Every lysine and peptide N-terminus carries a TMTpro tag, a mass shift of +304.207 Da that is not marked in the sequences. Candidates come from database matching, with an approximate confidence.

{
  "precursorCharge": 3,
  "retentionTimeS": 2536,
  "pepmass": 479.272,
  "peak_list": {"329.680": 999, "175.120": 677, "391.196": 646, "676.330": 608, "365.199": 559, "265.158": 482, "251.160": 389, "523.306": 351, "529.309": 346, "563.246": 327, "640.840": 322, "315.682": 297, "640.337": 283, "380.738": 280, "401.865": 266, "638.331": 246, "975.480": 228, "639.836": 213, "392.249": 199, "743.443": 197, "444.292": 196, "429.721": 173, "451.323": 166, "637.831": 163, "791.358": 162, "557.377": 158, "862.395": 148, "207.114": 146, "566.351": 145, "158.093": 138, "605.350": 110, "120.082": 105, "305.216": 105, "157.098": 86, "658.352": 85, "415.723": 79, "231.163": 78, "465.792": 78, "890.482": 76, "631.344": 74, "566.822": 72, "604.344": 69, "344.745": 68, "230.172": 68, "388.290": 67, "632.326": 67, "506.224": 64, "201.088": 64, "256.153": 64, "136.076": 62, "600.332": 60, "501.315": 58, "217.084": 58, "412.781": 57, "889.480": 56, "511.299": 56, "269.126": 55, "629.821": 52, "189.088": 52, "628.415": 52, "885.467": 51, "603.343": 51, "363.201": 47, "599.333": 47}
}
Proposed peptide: RLADLGDSER
Confidence in the match: good, 90%
Chemical formula: C53[13C]7H103N17[15N]2O21 | Matched intensity: 38% | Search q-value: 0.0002 | From protein: G-patch domain and KOW motifs-containing protein (Gpkow, Q56A08) | Residues: 29-38
Peaks accounted for: y1-NH3 at 158.09, y1 at 175.12, b1²⁺ at 231.16, cleaved tag at 305.22, b4²⁺ at 380.74, y3 at 391.20, b6²⁺ at 465.79, y4 at 506.22, b7²⁺ at 523.31, b2-NH3 at 557.38, y5 at 563.25, b8²⁺ at 566.82, b3-NH3 at 628.42, b9²⁺ at 631.34, y6 at 676.33, b4-NH3 at 743.44, y7 at 791.36, y8 at 862.40, y9 at 975.48

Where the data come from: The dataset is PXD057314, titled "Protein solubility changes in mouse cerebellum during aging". The sample comes from Mus musculus. Conditions of this sample: run type: fraction series; material: cerebellum; fraction: 54. Proteolysis was carried out with trypsin. The mass spectrometer used was Orbitrap Exploris 480, with HCD as the fragmentation method.